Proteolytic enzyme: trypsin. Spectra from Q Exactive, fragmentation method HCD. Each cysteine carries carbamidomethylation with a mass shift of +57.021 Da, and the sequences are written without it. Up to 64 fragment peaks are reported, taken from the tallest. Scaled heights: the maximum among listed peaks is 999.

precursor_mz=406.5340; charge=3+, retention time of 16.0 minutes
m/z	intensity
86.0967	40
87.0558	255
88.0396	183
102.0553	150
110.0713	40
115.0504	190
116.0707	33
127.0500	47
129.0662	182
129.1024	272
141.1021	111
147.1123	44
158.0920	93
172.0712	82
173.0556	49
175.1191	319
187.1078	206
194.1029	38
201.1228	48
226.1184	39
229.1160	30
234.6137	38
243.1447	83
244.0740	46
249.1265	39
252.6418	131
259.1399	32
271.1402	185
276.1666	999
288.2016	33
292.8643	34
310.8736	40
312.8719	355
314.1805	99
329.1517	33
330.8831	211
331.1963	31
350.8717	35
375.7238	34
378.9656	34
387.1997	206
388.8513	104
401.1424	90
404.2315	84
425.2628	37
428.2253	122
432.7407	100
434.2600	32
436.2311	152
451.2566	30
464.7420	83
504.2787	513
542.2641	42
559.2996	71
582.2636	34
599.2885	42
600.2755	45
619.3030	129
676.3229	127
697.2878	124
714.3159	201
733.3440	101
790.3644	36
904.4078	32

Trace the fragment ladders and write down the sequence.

The uncharged mass of the precursor at m/z 406.5340 (3+) is 1216.580 Da.

The y series is read from the C-terminus and starts from water plus a proton (19.018):
y1 175.1191: +156.1013 = R
y2 276.1666: +101.0475 = T
y4 504.2787: +228.1121 = a gap, perhaps D + L/I, or E + V, or M + P
y5 619.3030: +115.0243 = D
y6 676.3229: +57.0199 = G
y7 733.3440: +57.0211 = G
y8 790.3644: +57.0204 = G
y9 904.4078: +114.0434 = N
Step from the last y ion to MH+: 313.18 = unidentified residues

b-ion series, N-terminus onward, starting at 1.007 (a proton):
b? 314.1805: +313.1732 = unidentified residues
b? 428.2253: +114.0448 = N
b? 542.2641: +114.0388 = a gap consistent with N, or G + G
b? 599.2885: +57.0244 = G
b? 714.3159: +115.0274 = D

That gives (313.1732 Da)NGGGD(228.1121 Da)TR; these steps do not settle the rest.

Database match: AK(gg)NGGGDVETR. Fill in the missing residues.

- AK(gg): calculated 313.175, observed 313.1732
- VE: calculated 228.111, observed 228.1121
Its calculated mass is 1216.580 Da, and the precursor gives 1216.580.

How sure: good
Fragment assignments:
276.1666 → y2
504.2787 → y4
175.1191 → y1
87.0558 → imm(N)
387.1997 → y3-H2O
714.3159 → b7
115.0504 → GG internal
88.0396 → imm(D)
102.0553 → imm(E)
252.6418 → y4^2
619.3030 → y5
676.3229 → y6
697.2878 → b7-NH3
428.2253 → b3
733.3440 → y7
314.1805 → b2
158.0920 → y1-NH3
172.0712 → NG internal
173.0556 → GD internal
201.1228 → VE-CO internal
542.2641 → b5
599.2885 → b6
234.6137 → b4-NH3^2
194.1029 → y3-H2O^2
790.3644 → y8
582.2636 → b6-NH3
259.1399 → y2-NH3
904.4078 → y9
229.1160 → VE internal